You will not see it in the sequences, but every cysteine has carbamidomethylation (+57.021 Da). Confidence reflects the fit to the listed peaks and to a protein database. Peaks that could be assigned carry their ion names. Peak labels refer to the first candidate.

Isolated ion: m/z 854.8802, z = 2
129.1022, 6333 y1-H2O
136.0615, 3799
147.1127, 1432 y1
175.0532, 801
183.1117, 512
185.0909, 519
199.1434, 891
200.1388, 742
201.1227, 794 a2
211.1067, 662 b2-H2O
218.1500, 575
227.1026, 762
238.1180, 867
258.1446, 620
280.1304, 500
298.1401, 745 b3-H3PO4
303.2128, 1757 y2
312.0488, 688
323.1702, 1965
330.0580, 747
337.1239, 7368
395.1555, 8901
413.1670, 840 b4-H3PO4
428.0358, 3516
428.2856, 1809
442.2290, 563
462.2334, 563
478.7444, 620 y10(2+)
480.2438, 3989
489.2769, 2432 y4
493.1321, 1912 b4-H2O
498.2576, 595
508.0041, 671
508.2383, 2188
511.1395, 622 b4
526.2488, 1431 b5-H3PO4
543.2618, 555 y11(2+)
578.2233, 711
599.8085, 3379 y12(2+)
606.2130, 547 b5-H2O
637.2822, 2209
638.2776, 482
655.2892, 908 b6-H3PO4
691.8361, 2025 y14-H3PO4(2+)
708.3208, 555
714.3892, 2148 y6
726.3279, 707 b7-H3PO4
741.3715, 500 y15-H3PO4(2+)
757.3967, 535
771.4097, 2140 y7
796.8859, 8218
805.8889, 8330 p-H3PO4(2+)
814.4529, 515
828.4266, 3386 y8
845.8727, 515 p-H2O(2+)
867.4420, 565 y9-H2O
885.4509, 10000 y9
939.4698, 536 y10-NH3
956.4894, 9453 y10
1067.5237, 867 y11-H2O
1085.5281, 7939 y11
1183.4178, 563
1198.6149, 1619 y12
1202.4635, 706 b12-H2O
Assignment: EVS(ph)DIEAGGGPQGERK
How sure: 99%
Modified residues: phosphorylation on S3; Formula: C66H110N21O30P; Monoisotopic mass: 1707.7465 Da; Matched intensity: 57%; Neutral mass: 1707.746 Da

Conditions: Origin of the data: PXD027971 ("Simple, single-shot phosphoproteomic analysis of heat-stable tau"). Species listed for the study: Macaca mulatta and Rattus norvegicus. The sample: material: dorsolateral prefrontal cortex; time: 28.6 years of age; age group: aged; extract: heat-stable fraction, TiO2 phosphopeptide enrichment. Digested with trypsin. Mass spectrometer used: Q Exactive.